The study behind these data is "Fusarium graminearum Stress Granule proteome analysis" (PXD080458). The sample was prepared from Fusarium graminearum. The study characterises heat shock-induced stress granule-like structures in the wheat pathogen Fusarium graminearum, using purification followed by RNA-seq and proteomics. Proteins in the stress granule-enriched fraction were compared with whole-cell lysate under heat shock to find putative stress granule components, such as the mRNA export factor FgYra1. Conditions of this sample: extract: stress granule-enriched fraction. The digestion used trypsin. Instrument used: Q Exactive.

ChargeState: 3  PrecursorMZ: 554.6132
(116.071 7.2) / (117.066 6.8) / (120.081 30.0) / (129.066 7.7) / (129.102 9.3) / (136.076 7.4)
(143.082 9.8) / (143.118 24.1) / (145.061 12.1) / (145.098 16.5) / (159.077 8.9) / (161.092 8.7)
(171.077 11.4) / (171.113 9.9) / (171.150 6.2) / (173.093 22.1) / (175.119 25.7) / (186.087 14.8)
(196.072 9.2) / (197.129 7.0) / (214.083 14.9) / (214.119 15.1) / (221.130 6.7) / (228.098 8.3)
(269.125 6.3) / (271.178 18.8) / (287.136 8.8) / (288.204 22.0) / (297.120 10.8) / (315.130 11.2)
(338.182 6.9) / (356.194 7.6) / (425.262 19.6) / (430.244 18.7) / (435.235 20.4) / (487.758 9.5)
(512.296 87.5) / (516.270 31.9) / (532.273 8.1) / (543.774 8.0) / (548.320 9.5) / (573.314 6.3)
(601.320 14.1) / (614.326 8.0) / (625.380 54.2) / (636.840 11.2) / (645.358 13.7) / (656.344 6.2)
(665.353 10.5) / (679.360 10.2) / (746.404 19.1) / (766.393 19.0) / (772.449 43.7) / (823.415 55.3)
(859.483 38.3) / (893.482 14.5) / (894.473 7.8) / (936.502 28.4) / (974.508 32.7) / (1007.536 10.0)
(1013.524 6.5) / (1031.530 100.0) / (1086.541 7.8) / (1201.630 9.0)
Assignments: y9 1031.53, y4 512.30, y5 625.38, y6 772.45, y7 859.48, y8 974.51, y9(2+) 516.27, F immonium 120.08, y1 175.12, internal-GL-CO 143.12, y2 288.20, y3 425.26, y2-NH3 271.18, y7(2+) 430.24, b3-H2O 214.08, internal-GAG 186.09, y11(2+) 601.32, b2 145.06, y12(2+) 636.84, b4-H2O 315.13, y13(2+) 665.35, internal-GL 171.11, y8(2+) 487.76, y11 1201.63, internal-TG 159.08, internal-TGAG 287.14, internal-GA 129.07, internal-LSH 338.18, a2 117.07, y9-H2O 1013.52, y13-H2O(2+) 656.34
Leading candidate: GSSTGAGLGN(+0.98)SFLSHIR - secure, 99%
Mods: deamidation on N10; Share of listed intensity explained: 63%; Protein match: Obg-like ATPase homolog (FUG_LOCUS477358, A0A4E9EI42); Taxon: Gibberella zeae; Observed mass: 1660.818 Da; Order not shown by the fragments: G1-S2, S3-T4, G7-L8